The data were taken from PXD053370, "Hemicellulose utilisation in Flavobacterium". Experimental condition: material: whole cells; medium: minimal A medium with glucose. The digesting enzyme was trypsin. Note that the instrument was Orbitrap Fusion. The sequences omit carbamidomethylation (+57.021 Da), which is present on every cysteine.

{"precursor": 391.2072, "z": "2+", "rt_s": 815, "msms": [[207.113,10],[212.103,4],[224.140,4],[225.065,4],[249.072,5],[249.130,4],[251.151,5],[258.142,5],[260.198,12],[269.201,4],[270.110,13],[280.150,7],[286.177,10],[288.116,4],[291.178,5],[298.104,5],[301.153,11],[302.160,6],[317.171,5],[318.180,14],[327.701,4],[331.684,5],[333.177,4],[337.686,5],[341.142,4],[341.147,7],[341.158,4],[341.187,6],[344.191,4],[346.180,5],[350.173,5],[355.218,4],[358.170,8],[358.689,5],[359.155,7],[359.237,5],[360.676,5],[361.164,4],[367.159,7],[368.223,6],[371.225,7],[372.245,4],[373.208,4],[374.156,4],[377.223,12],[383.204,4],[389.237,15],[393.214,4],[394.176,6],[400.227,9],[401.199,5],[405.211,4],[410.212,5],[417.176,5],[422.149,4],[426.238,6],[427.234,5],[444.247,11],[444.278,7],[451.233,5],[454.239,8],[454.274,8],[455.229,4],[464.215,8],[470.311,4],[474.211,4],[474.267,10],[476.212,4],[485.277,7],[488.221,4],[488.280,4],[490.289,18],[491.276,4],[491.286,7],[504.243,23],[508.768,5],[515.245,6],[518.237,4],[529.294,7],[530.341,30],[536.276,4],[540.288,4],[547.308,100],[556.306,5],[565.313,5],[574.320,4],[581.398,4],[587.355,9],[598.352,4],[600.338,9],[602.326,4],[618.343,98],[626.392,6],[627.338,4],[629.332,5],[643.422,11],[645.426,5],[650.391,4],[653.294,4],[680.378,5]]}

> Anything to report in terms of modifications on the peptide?
No, there is none to report.

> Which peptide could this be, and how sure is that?
YAGTELK (0.98)

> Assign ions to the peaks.
260.198 y2+
389.237 y3+
490.289 y4+
547.308 y5+
618.343 y6+
371.225 y3-H2O+
529.294 y5-H2O+
600.338 y6-H2O+
207.113 a2+
359.155 int. AGTE

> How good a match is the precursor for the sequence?
Theory gives m/z 391.2082; the error is then -2.5 ppm.

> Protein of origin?
Co-chaperonin GroES (groS, A0A1G5KCV4, Flavobacterium anhuiense), residues 67 to 73.

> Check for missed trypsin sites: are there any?
No site was missed.